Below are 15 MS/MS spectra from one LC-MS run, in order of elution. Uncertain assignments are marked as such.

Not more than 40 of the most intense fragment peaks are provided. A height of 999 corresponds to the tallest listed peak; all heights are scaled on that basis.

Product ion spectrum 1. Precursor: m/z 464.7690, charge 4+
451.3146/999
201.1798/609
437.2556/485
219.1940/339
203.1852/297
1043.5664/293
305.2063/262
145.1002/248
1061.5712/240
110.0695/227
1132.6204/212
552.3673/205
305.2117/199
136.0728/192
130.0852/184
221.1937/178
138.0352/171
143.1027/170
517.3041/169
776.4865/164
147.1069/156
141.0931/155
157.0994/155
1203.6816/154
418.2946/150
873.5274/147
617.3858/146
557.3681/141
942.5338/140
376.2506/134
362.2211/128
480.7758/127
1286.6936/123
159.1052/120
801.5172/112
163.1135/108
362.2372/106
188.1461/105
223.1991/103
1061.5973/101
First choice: (itraq8)-IRPSN(deam)STAATTK(itraq8)
Chance of being right: 0.95
Peak assignments: {"whole tag": 305.2117, "b1": 418.2946, "b5^2": 437.2556, "y1": 451.3146, "b6^2": 480.7758, "y2": 552.3673, "b2-NH3": 557.3681, "b6-H2O": 942.5338, "b7-H2O": 1043.5664, "b7": 1061.5973, "b8": 1132.6204, "b9": 1203.6816, "b10-H2O": 1286.6936}

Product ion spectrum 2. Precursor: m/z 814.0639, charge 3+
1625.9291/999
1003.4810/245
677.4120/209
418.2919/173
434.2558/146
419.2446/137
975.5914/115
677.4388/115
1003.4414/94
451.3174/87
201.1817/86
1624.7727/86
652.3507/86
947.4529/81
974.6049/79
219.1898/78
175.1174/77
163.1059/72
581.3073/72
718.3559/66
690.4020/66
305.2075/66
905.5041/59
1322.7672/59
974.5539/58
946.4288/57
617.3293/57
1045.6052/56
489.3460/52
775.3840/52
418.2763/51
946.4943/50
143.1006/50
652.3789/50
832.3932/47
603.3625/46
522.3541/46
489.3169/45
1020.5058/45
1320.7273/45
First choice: (itraq8)-LAGGSTGGNSSGSVGGGGGPSN(deam)MLR with an M+1 precursor
Chance of being right: 0.65
Alternatives: (itraq8)-LAGGSTGGN(deam)SSGSVGGGGGPSN(deam)MLR (0.20)
Peak assignments for the first candidate: {"y1": 175.1174, "b1": 418.2919, "y3": 419.2446, "b5": 690.4020, "y6": 718.3559, "y7": 775.3840, "y8": 832.3932, "b8": 905.5041, "y10": 946.4288, "y11": 1003.4810}

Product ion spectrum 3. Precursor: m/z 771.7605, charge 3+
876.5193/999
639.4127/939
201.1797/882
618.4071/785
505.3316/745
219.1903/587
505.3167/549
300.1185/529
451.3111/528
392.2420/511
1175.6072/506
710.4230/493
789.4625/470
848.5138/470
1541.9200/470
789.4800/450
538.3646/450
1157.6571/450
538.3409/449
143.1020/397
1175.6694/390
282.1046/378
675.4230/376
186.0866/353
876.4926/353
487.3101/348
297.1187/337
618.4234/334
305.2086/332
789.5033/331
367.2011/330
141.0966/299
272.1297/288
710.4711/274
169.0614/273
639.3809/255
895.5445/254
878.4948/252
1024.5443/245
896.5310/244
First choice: (itraq8)-SLLGNSPDSIEGQATSK(itraq8) with an M+1 precursor
Chance of being right: 0.99
Peak assignments: {"whole tag": 305.2086, "b1": 392.2420, "y1": 451.3111, "b2-H2O": 487.3101, "b2": 505.3316, "y2": 538.3409, "b3": 618.4071, "y3": 639.3809, "b4": 675.4230, "y4": 710.4230, "b5": 789.4800, "b6": 876.5193, "y6-NH3": 878.4948, "y7": 1024.5443, "b9": 1175.6072}

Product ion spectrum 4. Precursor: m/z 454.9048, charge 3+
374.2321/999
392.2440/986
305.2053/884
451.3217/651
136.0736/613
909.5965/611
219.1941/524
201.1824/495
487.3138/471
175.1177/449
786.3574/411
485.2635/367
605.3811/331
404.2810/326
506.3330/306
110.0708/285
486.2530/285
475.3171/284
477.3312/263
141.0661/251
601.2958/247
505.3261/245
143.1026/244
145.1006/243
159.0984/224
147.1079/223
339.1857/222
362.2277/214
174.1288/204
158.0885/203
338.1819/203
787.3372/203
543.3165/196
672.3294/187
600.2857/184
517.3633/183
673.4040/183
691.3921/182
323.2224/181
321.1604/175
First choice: (itraq8)-SLADADFYR with an M+1 precursor
Chance of being right: 0.99
Peak assignments: {"immonium Y": 136.0736, "y1": 175.1177, "y2-NH3": 321.1604, "y2": 338.1819, "b1": 392.2440, "a2": 477.3312, "b2-H2O": 487.3138, "b2": 505.3261, "b2 M+1": 506.3330, "y4": 600.2857, "b4": 691.3921}

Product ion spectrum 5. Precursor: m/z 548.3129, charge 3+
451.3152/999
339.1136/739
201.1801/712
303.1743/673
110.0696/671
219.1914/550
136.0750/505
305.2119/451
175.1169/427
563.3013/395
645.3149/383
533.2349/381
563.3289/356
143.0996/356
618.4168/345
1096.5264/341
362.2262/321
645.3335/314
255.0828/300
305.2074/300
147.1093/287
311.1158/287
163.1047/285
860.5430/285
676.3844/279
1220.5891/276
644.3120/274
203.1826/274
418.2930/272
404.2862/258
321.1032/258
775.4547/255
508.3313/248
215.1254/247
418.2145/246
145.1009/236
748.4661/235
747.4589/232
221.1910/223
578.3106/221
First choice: (itraq8)-TVLELHINDQR with an M+1 precursor
Chance of being right: 0.80
Alternatives: (itraq8)-TVLELHIN(deam)DQR (0.05)
Peak assignments for the first candidate: {"immonium H": 110.0696, "y1": 175.1169, "y2": 303.1743, "whole tag": 305.2119, "b3": 618.4168, "y5": 645.3335, "b4": 747.4589, "b4 M+1": 748.4661, "b5": 860.5430}

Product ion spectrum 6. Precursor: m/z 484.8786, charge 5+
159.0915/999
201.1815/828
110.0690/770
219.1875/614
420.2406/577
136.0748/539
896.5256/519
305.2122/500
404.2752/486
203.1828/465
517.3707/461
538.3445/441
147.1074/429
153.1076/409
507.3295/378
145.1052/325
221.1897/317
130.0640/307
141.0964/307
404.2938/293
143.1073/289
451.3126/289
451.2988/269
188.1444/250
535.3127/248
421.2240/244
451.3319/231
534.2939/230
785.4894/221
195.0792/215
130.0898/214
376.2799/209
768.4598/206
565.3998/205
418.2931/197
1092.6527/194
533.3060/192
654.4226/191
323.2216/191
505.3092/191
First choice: (itraq8)-VLHGGQLTEEEAQALSK(itraq8) with an M+2 precursor
Chance of being right: 0.98
Peak assignments: {"immonium H": 110.0690, "whole tag": 305.2122, "a1": 376.2799, "b1": 404.2752, "y1": 451.3126, "b7^2": 505.3092, "b2": 517.3707, "y2": 538.3445, "b3": 654.4226, "b5": 768.4598, "b6": 896.5256, "b8-H2O": 1092.6527}

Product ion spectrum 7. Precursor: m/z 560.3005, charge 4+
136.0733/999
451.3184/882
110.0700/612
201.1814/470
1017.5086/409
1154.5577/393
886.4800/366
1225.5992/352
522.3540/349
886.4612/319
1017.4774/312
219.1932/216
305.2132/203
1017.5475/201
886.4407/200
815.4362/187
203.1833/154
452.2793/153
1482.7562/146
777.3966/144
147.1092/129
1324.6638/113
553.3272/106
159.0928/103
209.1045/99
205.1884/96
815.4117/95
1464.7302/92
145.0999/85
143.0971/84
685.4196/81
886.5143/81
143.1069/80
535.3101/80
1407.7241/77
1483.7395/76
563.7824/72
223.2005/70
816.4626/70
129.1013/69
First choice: (itraq8)-FTFDAMHAVTGAYAK(itraq8)
Chance of being right: 0.99
Peak assignments: {"immonium H": 110.0700, "immonium Y": 136.0733, "internal HA": 209.1045, "whole tag": 305.2132, "y1": 451.3184, "b1": 452.2793, "y2": 522.3540, "b2-H2O": 535.3101, "b2": 553.3272, "y3": 685.4196, "b12^2": 777.3966, "b4": 815.4362, "b5": 886.4612, "b6": 1017.5086, "b7": 1154.5577, "b8": 1225.5992, "b9": 1324.6638, "b10-H2O": 1407.7241, "b11-H2O": 1464.7302, "b11": 1482.7562}

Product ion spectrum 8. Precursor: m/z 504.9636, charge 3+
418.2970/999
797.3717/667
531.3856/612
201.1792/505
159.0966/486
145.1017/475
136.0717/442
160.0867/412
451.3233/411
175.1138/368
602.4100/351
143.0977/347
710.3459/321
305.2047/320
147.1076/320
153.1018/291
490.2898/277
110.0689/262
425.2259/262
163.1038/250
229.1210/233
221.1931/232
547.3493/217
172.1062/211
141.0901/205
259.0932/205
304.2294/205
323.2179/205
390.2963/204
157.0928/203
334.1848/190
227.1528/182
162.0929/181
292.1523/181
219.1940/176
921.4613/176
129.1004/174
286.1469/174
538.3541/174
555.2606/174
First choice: (itraq8)-ILALSGVEYSR with an M+1 precursor
Chance of being right: 0.99
Peak assignments: {"a1": 390.2963, "b1": 418.2970, "b2": 531.3856, "b3": 602.4100, "y6": 710.3459, "y7": 797.3717}

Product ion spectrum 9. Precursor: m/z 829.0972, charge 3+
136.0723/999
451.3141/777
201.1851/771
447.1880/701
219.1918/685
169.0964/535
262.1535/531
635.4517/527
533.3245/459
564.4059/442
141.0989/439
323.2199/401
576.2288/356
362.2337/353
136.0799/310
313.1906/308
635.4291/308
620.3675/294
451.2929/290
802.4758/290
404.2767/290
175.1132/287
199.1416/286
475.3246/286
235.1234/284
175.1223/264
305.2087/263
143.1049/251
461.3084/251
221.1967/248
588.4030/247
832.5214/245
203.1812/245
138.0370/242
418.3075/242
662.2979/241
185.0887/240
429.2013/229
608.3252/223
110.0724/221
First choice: VVNIDDYEDVPAYDELALK(itraq8)
Chance of being right: 0.60
Peak assignments: {"immonium Y": 136.0723, "b2": 199.1416, "whole tag": 305.2087, "b3": 313.1906, "y1": 451.3141, "y2": 564.4059, "y3": 635.4291}

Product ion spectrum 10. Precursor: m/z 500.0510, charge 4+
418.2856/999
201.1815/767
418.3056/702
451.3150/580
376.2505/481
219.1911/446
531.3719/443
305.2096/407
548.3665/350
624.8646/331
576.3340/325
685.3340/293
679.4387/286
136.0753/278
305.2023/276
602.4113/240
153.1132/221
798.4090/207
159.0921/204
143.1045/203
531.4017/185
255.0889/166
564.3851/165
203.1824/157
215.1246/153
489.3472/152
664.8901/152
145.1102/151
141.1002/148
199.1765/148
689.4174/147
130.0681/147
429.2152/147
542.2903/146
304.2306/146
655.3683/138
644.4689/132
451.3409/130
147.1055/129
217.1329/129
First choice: (itraq8)-AEAYK(itraq8)RMSK(itraq8) with an M+1 precursor
Chance of being right: 0.35
Peak assignments: {"immonium Y": 136.0753, "b1": 376.2505, "y1": 451.3150, "b3": 576.3340}

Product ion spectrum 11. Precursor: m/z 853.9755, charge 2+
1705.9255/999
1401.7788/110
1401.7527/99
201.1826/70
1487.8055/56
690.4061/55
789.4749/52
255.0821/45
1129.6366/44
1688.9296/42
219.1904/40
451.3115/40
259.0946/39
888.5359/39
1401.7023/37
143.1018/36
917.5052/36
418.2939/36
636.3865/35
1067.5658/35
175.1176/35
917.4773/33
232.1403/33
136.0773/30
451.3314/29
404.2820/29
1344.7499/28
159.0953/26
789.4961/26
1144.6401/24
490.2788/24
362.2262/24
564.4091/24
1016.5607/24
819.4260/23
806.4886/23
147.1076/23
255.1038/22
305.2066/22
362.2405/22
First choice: (itraq8)-GQSLVVWAISEGR with an M+1 precursor
Chance of being right: 0.85
Peak assignments: {"y1": 175.1176, "y2": 232.1403, "b1": 362.2405, "b4": 690.4061, "b5": 789.4749, "b6": 888.5359, "y8": 917.4773, "y9": 1016.5607, "y10": 1129.6366, "y12": 1344.7499}

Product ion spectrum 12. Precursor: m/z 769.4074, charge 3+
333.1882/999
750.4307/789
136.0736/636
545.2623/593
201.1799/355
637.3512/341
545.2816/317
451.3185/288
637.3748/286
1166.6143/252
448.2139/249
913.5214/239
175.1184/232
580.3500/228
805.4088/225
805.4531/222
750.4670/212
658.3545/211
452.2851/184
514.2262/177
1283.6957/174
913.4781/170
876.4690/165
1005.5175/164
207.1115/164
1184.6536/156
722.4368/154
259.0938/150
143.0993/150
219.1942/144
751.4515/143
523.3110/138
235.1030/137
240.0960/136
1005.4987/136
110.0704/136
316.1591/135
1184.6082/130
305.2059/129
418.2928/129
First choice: (itraq8)-FAGGLYTTSVEAFIPN(deam)TGR
Chance of being right: 0.99
Peak assignments: {"immonium Y": 136.0736, "y1": 175.1184, "y3-NH3": 316.1591, "y3": 333.1882, "y4": 448.2139, "b1": 452.2851, "b2": 523.3110, "y5": 545.2623, "b3": 580.3500, "b4": 637.3512, "y6": 658.3545, "b5": 750.4307, "y7": 805.4088, "y8": 876.4690, "b6": 913.5214, "y9": 1005.4987, "b9-H2O": 1184.6082, "b10-H2O": 1283.6957}

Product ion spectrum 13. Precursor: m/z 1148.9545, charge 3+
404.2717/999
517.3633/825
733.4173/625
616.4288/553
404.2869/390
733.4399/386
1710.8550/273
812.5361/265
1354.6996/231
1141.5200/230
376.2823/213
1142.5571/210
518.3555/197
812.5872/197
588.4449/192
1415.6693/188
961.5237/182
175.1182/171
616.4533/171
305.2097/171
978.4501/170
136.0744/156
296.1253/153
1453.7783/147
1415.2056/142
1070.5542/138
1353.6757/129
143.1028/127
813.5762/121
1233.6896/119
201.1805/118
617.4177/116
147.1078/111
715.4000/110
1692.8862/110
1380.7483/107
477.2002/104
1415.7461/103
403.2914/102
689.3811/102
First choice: (itraq8)-VLVPVPSEYLAFDPNTGSGTIIDSGTVITR with a sodium ion in place of a proton (+21.982 Da); the site is not settled
Chance of being right: 0.40
Peak assignments: {"immonium Y": 136.0744, "y1": 175.1182, "whole tag": 305.2097, "a1": 376.2823, "b1": 404.2869, "b2": 517.3633, "a3": 588.4449, "b3": 616.4288, "y7-H2O": 715.4000, "y7": 733.4173, "y9": 961.5237, "y27^2": 1415.2056}

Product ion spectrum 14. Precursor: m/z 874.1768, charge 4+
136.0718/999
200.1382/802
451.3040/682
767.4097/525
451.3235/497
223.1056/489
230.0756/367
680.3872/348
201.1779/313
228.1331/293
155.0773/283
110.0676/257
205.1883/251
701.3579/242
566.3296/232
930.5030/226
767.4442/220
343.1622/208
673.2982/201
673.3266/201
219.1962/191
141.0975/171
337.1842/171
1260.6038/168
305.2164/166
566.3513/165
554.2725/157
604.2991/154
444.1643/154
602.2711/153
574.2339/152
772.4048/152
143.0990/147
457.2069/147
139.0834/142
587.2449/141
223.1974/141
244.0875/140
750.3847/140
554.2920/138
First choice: NIDNFFAENEMLAFSMHVVPGISYSNDK(itraq8)
Chance of being right: 0.90
Peak assignments: {"a2": 200.1382, "b2": 228.1331, "b3": 343.1622, "y1": 451.3235, "b4": 457.2069, "y2": 566.3513, "b5-NH3": 587.2449, "y3": 680.3872, "y4-NH3": 750.3847, "y4": 767.4097}

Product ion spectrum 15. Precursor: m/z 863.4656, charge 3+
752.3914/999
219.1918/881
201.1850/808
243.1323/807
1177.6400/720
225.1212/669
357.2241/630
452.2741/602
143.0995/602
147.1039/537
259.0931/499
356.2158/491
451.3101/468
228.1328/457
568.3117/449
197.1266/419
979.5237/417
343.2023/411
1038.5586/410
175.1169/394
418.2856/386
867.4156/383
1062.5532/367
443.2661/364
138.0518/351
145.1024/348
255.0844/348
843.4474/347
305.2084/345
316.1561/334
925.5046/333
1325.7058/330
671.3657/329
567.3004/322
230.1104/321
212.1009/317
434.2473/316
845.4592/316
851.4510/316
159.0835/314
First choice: (itraq8)-FN(deam)GQVQTLAFANFSEELLVR
Chance of being right: 0.70
Peak assignments: {"y1": 175.1169, "whole tag": 305.2084, "internal ELL": 356.2158, "b1": 452.2741, "b2": 567.3004, "b4": 752.3914, "y7": 845.4592, "b5": 851.4510, "b6": 979.5237, "b7-H2O": 1062.5532, "y10": 1177.6400}

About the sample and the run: Taxonomy: Arachis hypogaea. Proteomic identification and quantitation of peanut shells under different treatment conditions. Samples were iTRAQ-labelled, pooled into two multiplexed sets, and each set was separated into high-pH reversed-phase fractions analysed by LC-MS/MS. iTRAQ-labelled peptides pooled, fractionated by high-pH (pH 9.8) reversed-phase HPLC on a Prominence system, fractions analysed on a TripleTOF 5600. The peptides come from proteins digested with trypsin. MS instrument: TripleTOF 5600.